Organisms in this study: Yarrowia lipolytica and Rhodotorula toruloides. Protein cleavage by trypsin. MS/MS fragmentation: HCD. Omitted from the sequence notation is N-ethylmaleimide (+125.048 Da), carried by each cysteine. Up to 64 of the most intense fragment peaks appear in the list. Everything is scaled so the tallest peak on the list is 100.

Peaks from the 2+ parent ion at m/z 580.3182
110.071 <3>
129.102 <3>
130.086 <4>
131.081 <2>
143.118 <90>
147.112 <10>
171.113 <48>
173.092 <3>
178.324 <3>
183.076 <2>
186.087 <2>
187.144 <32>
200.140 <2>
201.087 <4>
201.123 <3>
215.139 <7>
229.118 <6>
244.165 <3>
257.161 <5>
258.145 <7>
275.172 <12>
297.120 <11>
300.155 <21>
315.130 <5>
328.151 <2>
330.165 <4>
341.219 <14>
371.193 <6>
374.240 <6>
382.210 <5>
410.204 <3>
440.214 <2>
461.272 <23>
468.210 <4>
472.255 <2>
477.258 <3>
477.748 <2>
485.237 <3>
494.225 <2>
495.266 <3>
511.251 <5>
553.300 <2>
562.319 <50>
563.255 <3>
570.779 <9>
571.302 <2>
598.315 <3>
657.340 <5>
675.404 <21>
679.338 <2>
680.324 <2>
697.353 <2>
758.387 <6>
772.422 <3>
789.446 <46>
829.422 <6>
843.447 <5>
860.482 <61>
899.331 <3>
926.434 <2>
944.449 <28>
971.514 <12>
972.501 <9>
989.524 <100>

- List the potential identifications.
  AVEANLTSVQK
Confidence: confident, 99%

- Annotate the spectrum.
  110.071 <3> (none)
129.102 <3> (y1-18)
130.086 <4> (y1-17)
131.081 <2> (none)
143.118 <90> (a2)
147.112 <10> (y1)
171.113 <48> (b2)
173.092 <3> (internal EA-28)
178.324 <3> (none)
183.076 <2> (internal EA-18)
186.087 <2> (internal AN)
187.144 <32> (none)
200.140 <2> (none)
201.087 <4> (internal EA)
201.123 <3> (internal VE-28)
215.139 <7> (none)
229.118 <6> (internal VE)
244.165 <3> (none)
257.161 <5> (y2-18)
258.145 <7> (y2-17)
275.172 <12> (y2)
297.120 <11> (internal EAN-18)
300.155 <21> (b3)
315.130 <5> (internal EAN)
328.151 <2> (none)
330.165 <4> (none)
341.219 <14> (none)
371.193 <6> (b4)
374.240 <6> (y3)
382.210 <5> (none)
410.204 <3> (none)
440.214 <2> (none)
461.272 <23> (y4)
468.210 <4> (b5-17)
472.255 <2> (none)
477.258 <3> (none)
477.748 <2> (none)
485.237 <3> (b5)
494.225 <2> (none)
495.266 <3> (y9^2)
511.251 <5> (none)
553.300 <2> (none)
562.319 <50> (y5)
563.255 <3> (none)
570.779 <9> (none)
571.302 <2> (none)
598.315 <3> (b6)
657.340 <5> (none)
675.404 <21> (y6)
679.338 <2> (none)
680.324 <2> (none)
697.353 <2> (none)
758.387 <6> (none)
772.422 <3> (y7-17)
789.446 <46> (y7)
829.422 <6> (none)
843.447 <5> (none)
860.482 <61> (y8)
899.331 <3> (none)
926.434 <2> (none)
944.449 <28> (none)
971.514 <12> (y9-18)
972.501 <9> (y9-17)
989.524 <100> (y9)
Apparently also in the isolation window: TLDATGQMPPK (2+, m/z 579.79): 215.139 -> b2 | 244.165 -> y2 | 330.165 -> b3 | 341.219 -> y3 | 472.255 -> y4 | 657.340 -> y6 | 758.387 -> y7 | 829.422 -> y8 | 944.449 -> y9